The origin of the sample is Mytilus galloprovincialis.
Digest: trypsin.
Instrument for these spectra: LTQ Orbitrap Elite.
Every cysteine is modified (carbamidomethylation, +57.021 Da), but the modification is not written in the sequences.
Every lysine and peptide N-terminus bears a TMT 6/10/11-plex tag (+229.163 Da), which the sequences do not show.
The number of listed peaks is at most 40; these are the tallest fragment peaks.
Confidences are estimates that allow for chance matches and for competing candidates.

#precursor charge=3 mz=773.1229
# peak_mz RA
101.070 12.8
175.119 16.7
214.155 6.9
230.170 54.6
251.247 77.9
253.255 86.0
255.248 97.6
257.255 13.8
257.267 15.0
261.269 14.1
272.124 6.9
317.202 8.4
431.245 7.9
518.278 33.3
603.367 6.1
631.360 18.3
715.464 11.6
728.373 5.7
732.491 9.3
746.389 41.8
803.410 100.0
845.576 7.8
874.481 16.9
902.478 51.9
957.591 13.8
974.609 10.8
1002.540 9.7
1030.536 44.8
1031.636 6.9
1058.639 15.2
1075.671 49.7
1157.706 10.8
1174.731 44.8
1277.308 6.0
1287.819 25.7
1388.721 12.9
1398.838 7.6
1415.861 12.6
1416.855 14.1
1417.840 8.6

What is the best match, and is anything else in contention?
SNSLDGVQIVTELSKLR
Estimated confidence: 0.99

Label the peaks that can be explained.
101.070 = immonium Q, 175.119 = y1, 230.170 = cleaved tag, 272.124 = int. DGV, 317.202 = b1, 431.245 = b2, 518.278 = b3, 603.367 = a4, 631.360 = b4, 715.464 = y4-NH3, 728.373 = b5-H2O, 732.491 = y4, 746.389 = b5, 803.410 = b6, 845.576 = y5, 874.481 = a7, 902.478 = b7, 957.591 = y6-NH3, 1002.540 = a8, 1030.536 = b8, 1058.639 = y7-NH3, 1075.671 = y7, 1157.706 = y8-NH3, 1174.731 = y8, 1287.819 = y9

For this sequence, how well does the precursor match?
Error +2.2 ppm vs. calculated m/z 773.1212.

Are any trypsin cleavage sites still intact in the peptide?
1; cleavage was missed after K15.

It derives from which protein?
Vitellogenin (MGAL_10B083961, A0A8B6F3S5), residues 1634 to 1650.

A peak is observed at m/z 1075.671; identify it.
Assignment for m/z 1075.671: y7, i.e. the last 7 residues (TELSKLR), charge 1+.